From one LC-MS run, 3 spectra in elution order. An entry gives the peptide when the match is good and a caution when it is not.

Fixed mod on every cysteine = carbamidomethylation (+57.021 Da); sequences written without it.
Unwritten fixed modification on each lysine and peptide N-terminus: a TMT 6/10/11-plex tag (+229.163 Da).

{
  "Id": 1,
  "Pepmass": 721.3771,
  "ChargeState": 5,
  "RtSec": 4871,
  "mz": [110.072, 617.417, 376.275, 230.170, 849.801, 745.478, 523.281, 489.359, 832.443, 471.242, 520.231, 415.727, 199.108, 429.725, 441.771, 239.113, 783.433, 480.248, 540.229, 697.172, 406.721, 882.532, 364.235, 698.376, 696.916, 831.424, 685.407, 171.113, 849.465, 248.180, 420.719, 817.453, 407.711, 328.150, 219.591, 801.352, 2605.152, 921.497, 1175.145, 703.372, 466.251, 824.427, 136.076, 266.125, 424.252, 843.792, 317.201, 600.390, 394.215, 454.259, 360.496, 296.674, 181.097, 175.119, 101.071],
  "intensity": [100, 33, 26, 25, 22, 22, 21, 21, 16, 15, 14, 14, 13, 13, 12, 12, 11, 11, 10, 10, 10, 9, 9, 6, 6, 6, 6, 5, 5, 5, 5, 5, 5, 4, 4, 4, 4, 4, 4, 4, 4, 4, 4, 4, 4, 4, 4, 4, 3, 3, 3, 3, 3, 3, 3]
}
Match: SHS(+79.97)PTHTPTPETKPPTEDELHQQIK, 0.98
Mods: phosphorylation on S3; Precursor mass error: +2.9 ppm; Share of listed intensity explained: 72%; Cleavages seen: 10 of 24; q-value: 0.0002; Protein: Regulator of G-protein signaling 7 (Rgs7, O54829)
Annotated peaks:
101.071  imm Q
110.072  imm H
171.113  PT-CO internal
181.097  PT-H2O internal
199.108  PT internal
230.170  tag ion
239.113  TH internal
266.125  HQ internal
317.201  b1
328.150  TPE internal
376.275  y1
429.725  b6-H3PO4^2
441.771  y5^2
454.259  b2
480.248  b7-H3PO4^2
489.359  y2
520.231  b7-H2O^2
523.281  b3-H3PO4
540.229  PPTED internal
600.390  y3-NH3
617.417  y3
685.407  PETK internal
745.478  y4
783.433  y16^3
801.352  b5-H2O
832.443  y12^2
849.465  y18^3
882.532  y5
921.497  b13-H3PO4^2

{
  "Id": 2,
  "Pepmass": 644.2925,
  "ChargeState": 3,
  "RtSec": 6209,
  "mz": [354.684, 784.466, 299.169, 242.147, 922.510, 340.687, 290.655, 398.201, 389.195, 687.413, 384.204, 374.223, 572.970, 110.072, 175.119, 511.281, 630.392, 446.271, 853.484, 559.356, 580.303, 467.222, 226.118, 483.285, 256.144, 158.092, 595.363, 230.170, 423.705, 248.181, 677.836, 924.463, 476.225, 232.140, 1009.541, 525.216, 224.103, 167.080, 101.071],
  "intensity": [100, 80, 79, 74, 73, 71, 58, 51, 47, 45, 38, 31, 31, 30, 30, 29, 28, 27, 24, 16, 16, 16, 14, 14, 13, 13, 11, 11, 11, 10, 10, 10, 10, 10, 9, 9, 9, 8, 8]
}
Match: GSHS(+79.97)QSSS(+79.97)PGALTLGR, 0.90; else GSHS(+79.97)QSS(+79.97)SPGALTLGR, 0.05
Same sequence; the site is what is uncertain.
Mods: phosphorylation on S4 and phosphorylation on S8; Precursor mass error: +0.4 ppm; Share of listed intensity explained: 62%; Cleavages seen: 9 of 15; Protein: Synapsin-1 (Syn1, O88935)
Annotated peaks for the leading candidate:
101.071  imm Q
110.072  imm H
158.092  y1-NH3
175.119  y1
226.118  PGA internal
230.170  tag ion
232.140  y2
242.147  GAL internal
256.144  b3^2
290.655  b4-H3PO4^2
354.684  b5-H3PO4^2
374.223  b2
398.201  b6-H3PO4^2
446.271  y4
483.285  a3
511.281  b3
525.216  b8-H3PO4^2
559.356  y5
580.303  b4-H3PO4
630.392  y6
687.413  y7
784.466  y8
853.484  y9-H3PO4

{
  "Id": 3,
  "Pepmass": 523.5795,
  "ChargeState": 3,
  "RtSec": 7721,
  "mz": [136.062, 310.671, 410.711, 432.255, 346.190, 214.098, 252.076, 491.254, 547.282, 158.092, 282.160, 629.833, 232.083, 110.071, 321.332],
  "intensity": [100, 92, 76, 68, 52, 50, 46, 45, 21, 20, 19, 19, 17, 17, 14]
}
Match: unassigned

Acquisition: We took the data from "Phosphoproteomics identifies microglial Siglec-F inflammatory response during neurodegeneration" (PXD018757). Species: Mus musculus. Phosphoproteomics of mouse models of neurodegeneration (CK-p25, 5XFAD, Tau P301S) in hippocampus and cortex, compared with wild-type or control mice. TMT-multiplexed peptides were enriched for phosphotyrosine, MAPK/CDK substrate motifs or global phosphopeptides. Conditions of this sample: method: TMT labelled, phosphopeptide enrichment, LC-MS/MS. Proteolysis: trypsin. Method used for fragmentation: HCD.